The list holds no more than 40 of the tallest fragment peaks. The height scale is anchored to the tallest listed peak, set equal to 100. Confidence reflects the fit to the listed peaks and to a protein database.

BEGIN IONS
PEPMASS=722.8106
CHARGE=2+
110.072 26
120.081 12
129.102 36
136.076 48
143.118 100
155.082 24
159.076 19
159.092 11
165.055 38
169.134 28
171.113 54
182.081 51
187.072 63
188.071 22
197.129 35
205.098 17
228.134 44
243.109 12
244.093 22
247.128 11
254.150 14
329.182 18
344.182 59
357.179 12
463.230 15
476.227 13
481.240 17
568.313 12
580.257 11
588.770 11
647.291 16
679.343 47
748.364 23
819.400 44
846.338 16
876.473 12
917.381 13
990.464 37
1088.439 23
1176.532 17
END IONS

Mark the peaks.
mz,ion
247.128,y2
344.182,y3
481.240,y4
679.343,y6
846.338,y7
917.381,y8
1088.439,y10
171.113,b2
228.134,b3
357.179,b4
463.230,y4-H2O
748.364,y7-H3PO4
819.400,y8-H3PO4
990.464,y10-H3PO4
1176.532,y12-H3PO4
588.770,y12-H3PO4 2+
143.118,a2
329.182,a4
159.076,internal-GE-CO
169.134,internal-PV-CO
187.072,internal-GE
197.129,internal-PV
243.109,internal-GNA
244.093,internal-GEG
110.072,Imm-H

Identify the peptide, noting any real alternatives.
GLGEGNAS[Phospho]PTHPVE, probability 99%

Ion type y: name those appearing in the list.
y2, y3, y4, y6, y7, y8 and y10.

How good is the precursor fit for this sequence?
Using the theoretical m/z of 722.8088, one obtains an error of +2.4 ppm.

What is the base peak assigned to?
m/z 143.118 corresponds to a2, i.e. the first 2 residues (GL), charge 1+, minus CO.

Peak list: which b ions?
b2, b3 and b4.